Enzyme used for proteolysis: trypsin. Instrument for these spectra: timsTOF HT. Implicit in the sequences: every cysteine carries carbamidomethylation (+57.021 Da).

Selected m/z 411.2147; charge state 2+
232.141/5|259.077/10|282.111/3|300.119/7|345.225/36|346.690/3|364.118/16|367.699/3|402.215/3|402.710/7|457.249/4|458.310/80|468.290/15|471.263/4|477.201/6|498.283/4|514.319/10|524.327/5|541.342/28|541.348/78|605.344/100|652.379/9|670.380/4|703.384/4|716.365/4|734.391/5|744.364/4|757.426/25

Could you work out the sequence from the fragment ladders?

The precursor's neutral mass is 820.415 Da, given m/z 411.2147 and charge 2+.

y series (read from the C-terminus; start 19.018, water plus a proton):
y2 232.141: +213.123 = a gap that may be G + R, or N + V (this step gives no order)
y3 345.225: +113.084 = L/I
y4 458.310: +113.085 = L/I
y5 605.344: +147.034 = M(+15.99)
y6 734.391: +129.047 = E
How far from the last y ion to MH+? 87.03 = S

Series: b; read from: N-terminus; start: a proton (1.007):
b 364.118: +363.111 = a gap of unknown composition
b 477.201: +113.083 = L/I
Between the last b ion and the whole peptide (MH+ - H2O): 326.21 = a gap of unknown composition

Putting the steps together: SEM[Oxidation]LL{213.123}. This is not a full sequence. L is written for L/I.

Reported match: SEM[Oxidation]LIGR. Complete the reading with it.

213.123 = GR (calculated 213.123)
Whole peptide: calculated 820.411 Da, measured 820.415.

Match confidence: very high, 99%
Assignments:
y2: 232.141
y3: 345.225
y4: 458.310
y5: 605.344
y6: 734.391
y6^2+: 367.699
b3: 364.118
b4: 477.201
y5-CH4SO: 541.348
b3-CH4SO: 300.119